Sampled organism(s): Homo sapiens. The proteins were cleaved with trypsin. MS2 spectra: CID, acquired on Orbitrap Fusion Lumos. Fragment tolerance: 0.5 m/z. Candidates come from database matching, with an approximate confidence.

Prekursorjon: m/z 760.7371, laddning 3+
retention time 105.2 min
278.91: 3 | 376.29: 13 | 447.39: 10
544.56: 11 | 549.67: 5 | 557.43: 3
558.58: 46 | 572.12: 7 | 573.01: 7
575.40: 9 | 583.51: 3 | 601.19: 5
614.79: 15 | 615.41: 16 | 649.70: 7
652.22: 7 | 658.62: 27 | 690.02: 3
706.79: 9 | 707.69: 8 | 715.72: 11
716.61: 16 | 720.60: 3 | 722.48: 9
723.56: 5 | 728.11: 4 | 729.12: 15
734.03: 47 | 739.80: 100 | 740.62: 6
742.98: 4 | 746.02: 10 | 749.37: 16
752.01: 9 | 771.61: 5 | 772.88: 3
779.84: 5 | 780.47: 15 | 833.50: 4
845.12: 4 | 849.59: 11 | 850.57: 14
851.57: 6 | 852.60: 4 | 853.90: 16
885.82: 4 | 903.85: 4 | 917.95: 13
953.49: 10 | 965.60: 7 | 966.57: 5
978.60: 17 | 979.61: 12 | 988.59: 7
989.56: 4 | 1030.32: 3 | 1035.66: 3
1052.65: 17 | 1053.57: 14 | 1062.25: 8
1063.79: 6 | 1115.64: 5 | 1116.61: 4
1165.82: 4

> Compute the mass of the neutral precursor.
2279.189 Da, obtained as 3 × (m/z − 1.00728).

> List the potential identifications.
(+229.16)-LYTLEEHLSNEM(+15.99)QAK(+229.16), very high, 99%

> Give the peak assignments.
ion	m/z
y1	376.29
y2	447.39
y3	575.40
y4	722.48
y6	965.60
y7	1052.65
y8	1165.82
y8^2	583.51
y10^2	716.61
b4	720.60
b5	849.59
b6	978.60
b7	1115.64
b7^2	558.58
b8^2	614.79
b9^2	658.62
b10^2	715.72
b12^2	853.90
b13^2	917.95
y3-H2O	557.43
y5-H2O	833.50
y4 iso1	723.56
y6 iso1	966.57
b6 iso1	979.61
y7 iso1	1053.57
b7 iso1	1116.61

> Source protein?
Rho-associated protein kinase 2 (ROCK2, O75116), residues 449 to 463.

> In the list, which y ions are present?
y1, y2, y3, y4, y6, y7, y8 and y10.